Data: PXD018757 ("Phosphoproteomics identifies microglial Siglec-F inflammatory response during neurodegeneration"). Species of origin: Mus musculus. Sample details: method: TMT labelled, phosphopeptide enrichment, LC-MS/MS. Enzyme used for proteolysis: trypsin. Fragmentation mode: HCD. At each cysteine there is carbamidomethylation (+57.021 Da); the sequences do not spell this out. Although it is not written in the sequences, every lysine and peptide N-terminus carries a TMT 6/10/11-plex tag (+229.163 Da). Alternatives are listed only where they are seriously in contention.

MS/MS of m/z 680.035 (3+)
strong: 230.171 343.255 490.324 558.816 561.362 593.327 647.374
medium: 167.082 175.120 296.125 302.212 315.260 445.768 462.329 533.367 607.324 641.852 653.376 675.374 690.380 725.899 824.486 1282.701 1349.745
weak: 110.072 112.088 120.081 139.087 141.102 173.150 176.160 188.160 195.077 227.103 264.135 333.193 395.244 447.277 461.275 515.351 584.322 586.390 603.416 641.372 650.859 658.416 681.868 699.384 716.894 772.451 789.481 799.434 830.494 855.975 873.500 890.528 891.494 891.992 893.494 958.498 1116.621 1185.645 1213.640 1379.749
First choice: LFAPPS(+79.97)PETGEAKR, 99%
Calculated mass: 2037.0702 Da
Matched intensity: 79%
Bonds covered: 9 of 13
Protein match: PR domain zinc finger protein 8 (Prdm8, Q8BZ97)
Position in protein: 367-380
Protein's organism: Mus musculus
Observed mass: 2037.083 Da
Explained peaks:
647.374 p-H3PO4(3+)
593.327 y9-H3PO4(2+)
561.362 b3
230.171 tag ion
490.324 b2
343.255 b1
558.816 y8(2+)
690.380 y11-H3PO4(2+)
445.768 y6(2+)
315.260 a1
1282.701 y10-H3PO4
175.120 y1
533.367 a3
302.212 y3(2+)
462.329 a2
725.899 y12-H3PO4(2+)
824.486 b6-H3PO4
641.852 y10-H3PO4(2+)
120.081 F immonium
1116.621 y8
890.528 y6
799.434 y13-H3PO4(2+)
1185.645 y9-H3PO4
873.500 y6-NH3
658.416 b4
772.451 y5-NH3
789.481 y5
395.244 y5(2+)
586.390 y3-NH3
603.416 y3
112.088 R-NH3 immonium
1379.749 y11-H3PO4
227.103 int. PE
515.351 y2-NH3